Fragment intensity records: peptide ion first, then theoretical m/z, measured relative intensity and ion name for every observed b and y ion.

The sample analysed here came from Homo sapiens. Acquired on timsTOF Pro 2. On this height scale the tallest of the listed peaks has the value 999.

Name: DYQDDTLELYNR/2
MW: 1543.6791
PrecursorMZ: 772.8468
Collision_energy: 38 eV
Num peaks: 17
279.098 339 b2
289.162 403 y2
407.156 684 b3
452.225 613 y3
522.183 451 b4
565.309 689 y4
637.210 999 b5
694.352 865 y5
738.258 427 b6
807.436 355 y6
851.342 386 b7
908.484 265 y7
980.384 236 b8
1023.511 515 y8
1093.468 265 b9
1138.537 355 y9
1266.596 193 y10

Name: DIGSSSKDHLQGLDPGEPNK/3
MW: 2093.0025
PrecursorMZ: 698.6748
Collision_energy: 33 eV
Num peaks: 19
358.208 958 y3
378.680 603 y7^2+
464.212 709 b9^2+
544.273 701 y5
584.783 999 b11^2+
613.294 387 b12^2+
641.325 355 y6
727.350 644 b14^2+
756.352 608 y7
774.394 501 y14^2+
868.908 734 b17^2+
869.436 412 y8
904.942 498 y17^2+
926.458 306 y9
927.417 139 b9
933.453 302 y18^2+
1054.516 367 y10
1167.600 277 y11
1168.559 506 b11

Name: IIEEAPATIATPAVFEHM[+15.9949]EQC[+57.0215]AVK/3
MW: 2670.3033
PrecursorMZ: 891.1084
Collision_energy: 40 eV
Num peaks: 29
227.175 146 b2
356.218 164 b3
477.249 110 y4
485.261 252 b4
556.298 376 b5
605.308 98 y5
653.350 161 b6
724.388 86 b7
734.350 181 y6
781.361 82 y13^2+
825.435 29 b8
831.884 210 y14^2+
867.403 228 y15^2+
881.386 83 y7
895.970 38 b17^2+
923.945 180 y16^2+
938.519 103 b9
974.469 258 y17^2+
1009.556 91 b10
1009.987 152 y18^2+
1018.444 106 y8
1034.009 84 b19^2+
1058.514 999 y19^2+
1094.032 244 y20^2+
1147.487 121 y9
1158.554 308 y21^2+
1223.075 95 y22^2+
1464.661 64 y12
1561.714 13 y13

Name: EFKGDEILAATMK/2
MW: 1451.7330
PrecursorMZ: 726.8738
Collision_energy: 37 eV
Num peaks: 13
379.201 918 y3
450.238 673 y4
462.235 961 b4
577.262 391 b5
634.359 793 y6
706.304 494 b6
747.443 375 y7
819.388 760 b7
876.486 310 y8
991.513 999 y9
1003.509 592 b9
1048.534 402 y10
1306.635 939 b12

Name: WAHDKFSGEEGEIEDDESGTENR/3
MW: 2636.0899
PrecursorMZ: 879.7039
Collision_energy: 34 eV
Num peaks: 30
395.183 485 b3
418.204 264 y3
510.210 514 b4
519.252 196 y4
576.274 771 y5
594.259 464 b10^2+
622.770 649 b11^2+
632.768 521 y11^2+
663.306 703 y6
687.292 592 b12^2+
697.289 382 y12^2+
743.833 457 b13^2+
785.373 364 b6
792.348 678 y7
808.355 196 b14^2+
883.353 546 y16^2+
907.375 428 y8
923.382 407 b16^2+
926.869 328 y17^2+
987.903 999 b17^2+
1022.402 364 y9
1031.419 610 b18^2+
1058.469 232 b9
1059.930 339 b19^2+
1121.965 617 y20^2+
1151.445 264 y10
1174.975 446 b21^2+
1226.013 621 y22^2+
1244.533 375 b11
1264.529 335 y11

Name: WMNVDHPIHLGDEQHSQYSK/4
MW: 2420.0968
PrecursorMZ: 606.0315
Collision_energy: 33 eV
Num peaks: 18
234.145 470 y2
432.170 288 b3
503.733 876 y8^2+
531.238 487 b4
565.764 999 b9^2+
589.757 474 y10^2+
612.299 491 y5
646.299 563 y11^2+
714.829 610 y12^2+
749.358 457 y6
783.324 487 b6
819.897 288 y14^2+
836.880 42 b14^2+
888.427 656 y15^2+
905.410 406 b15^2+
945.940 377 y16^2+
1121.486 360 y9
1178.507 423 y10

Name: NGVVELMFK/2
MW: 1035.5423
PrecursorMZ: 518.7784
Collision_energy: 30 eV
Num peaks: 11
271.140 387 b3
294.181 303 y2
370.208 335 b4
425.222 286 y3
538.306 385 y4
612.335 192 b6
667.348 363 y5
743.376 200 b7
766.417 999 y6
865.485 64 y7
922.507 676 y8

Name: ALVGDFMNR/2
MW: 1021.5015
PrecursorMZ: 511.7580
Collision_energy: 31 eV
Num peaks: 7
284.197 139 b3
420.202 111 y3
567.271 223 y4
682.298 250 y5
739.319 999 y6
838.388 548 y7
951.472 55 y8

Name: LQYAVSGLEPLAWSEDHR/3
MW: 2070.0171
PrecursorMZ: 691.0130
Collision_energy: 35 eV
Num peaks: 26
242.150 571 b2
312.178 294 y2
405.213 371 b3
427.205 351 y3
450.702 805 y7^2+
476.250 328 b4
507.244 484 y8^2+
555.770 999 y9^2+
556.247 424 y4
620.291 478 y10^2+
643.279 431 y5
676.833 53 y11^2+
705.344 458 y12^2+
719.372 224 b7
748.860 515 y13^2+
798.394 341 y14^2+
829.359 104 y6
832.456 391 b8
833.913 117 y15^2+
900.396 314 y7
915.444 434 y16^2+
948.960 43 b17^2+
961.499 247 b9
1013.480 287 y8
1110.533 388 y9
1239.575 421 y10

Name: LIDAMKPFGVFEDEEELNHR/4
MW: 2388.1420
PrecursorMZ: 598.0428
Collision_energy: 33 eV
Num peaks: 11
399.199 999 y6^2+
426.221 847 y3
539.305 412 y4
659.289 948 y10^2+
668.347 553 y5
797.390 395 y6
859.394 847 y14^2+
926.433 841 y7
988.962 626 y16^2+
1041.460 886 y8
1170.502 728 y9

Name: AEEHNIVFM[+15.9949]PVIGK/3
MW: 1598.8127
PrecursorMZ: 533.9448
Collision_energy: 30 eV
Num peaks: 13
317.218 563 y3
397.196 457 b7^2+
416.287 999 y4
467.188 408 b4
513.340 216 y5
581.231 350 b5
660.375 634 y6
694.315 521 b6
700.374 137 y12^2+
764.895 335 y13^2+
793.384 292 b7
807.443 350 y7
940.452 192 b8

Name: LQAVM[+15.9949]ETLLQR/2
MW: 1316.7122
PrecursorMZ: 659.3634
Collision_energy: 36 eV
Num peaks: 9
242.150 999 b2
412.255 418 b4
529.346 690 y4
559.291 668 b5
630.393 744 y5
759.436 331 y6
906.471 472 y7
1005.540 445 y8
1076.577 451 y9

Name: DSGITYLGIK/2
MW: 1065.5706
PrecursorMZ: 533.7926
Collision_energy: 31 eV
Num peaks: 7
430.302 848 y4
474.219 796 b5
593.366 715 y5
694.413 999 y6
807.497 773 y7
864.519 302 y8
951.551 697 y9

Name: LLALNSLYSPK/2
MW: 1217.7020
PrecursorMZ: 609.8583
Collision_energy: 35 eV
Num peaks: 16
227.175 82 b2
244.166 135 y2
298.213 240 b3
331.198 248 y3
411.297 58 b4
494.261 238 y4
525.340 62 b5
607.345 146 y5
612.372 60 b6
694.377 349 y6
725.456 66 b7
808.420 550 y7
921.504 320 y8
975.551 27 b9
992.541 999 y9
1105.625 86 y10